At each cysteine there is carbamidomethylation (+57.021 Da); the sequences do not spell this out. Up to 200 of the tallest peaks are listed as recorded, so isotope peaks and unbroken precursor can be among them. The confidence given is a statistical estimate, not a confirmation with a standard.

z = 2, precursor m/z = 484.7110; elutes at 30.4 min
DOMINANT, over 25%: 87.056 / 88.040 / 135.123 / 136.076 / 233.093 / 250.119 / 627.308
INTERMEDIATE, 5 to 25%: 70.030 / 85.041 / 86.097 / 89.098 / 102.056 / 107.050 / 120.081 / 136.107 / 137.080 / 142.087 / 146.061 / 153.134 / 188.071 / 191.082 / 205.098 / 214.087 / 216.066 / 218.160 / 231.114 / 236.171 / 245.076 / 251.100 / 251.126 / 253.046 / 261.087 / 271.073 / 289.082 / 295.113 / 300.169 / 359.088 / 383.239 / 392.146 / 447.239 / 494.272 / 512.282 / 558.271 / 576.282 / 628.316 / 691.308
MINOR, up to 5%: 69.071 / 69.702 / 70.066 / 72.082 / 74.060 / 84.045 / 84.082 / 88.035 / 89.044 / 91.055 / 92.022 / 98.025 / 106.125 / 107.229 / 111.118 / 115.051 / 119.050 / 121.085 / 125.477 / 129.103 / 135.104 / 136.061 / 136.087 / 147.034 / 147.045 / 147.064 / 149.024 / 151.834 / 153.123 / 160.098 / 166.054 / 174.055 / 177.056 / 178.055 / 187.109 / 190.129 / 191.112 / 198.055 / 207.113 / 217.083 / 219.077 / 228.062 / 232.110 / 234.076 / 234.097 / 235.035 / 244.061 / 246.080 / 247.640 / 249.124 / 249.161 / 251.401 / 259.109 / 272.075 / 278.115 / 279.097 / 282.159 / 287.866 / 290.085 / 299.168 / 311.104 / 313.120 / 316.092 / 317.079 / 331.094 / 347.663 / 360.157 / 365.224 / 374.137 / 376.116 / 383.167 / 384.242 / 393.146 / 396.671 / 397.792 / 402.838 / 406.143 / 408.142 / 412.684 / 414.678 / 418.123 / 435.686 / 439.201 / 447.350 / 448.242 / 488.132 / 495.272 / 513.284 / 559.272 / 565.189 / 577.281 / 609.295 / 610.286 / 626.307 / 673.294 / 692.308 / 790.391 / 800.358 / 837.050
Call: NYDEFM[Oxidation]K[Label:13C(6)]
Confidence: 0.99
Could also be: nothing close
Modifications: oxidation on M6 and a heavy SILAC label on K7
Molecular formula: C36[13C]6H59N9O15S
Precursor mass error: +2.3 ppm
Backbone bonds with an ion: 5 of 6
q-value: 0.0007
Protein: Gastrotropin (Fabp6, P51162)
Species: Mus musculus
Neutral mass: 967.407 Da
Residues whose order the peaks leave open: N1-Y2
Assigned peaks: 136.076: immonium Y, 250.119: a2, 88.040: immonium D, 135.123: y1-18, 87.056: a1, 627.308: y5-64, 300.169: y2, 120.081: immonium F, 236.171: y2-64, 153.134: y1, 383.239: y3-64, 691.308: y5, 136.107: y1-17, 512.282: y4-64, 447.239: y3, 261.087: b2-17, 392.146: DEF internal, 576.282: y4, 558.271: y4-18, 137.080: immonium Y isotope, 628.316: y5-64 isotope, 251.126: a2 isotope, 102.056: immonium E, 282.159: y2-18, 278.115: b2, 84.045: immonium E-18, 692.308: y5 isotope, 513.284: y4-64 isotope, 89.044: immonium D isotope, 384.242: y3-64 isotope, 393.146: DEF internal isotope, 448.242: y3 isotope, 376.116: b3-17, 121.085: immonium F isotope, 408.142: YDE internal, 577.281: y4 isotope, 673.294: y5-18, 559.272: y4-18 isotope, 374.137: DEF-18 internal

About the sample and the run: Species of origin: Mus musculus. Proteins were proteolysed with trypsin. Precursors were fragmented using HCD.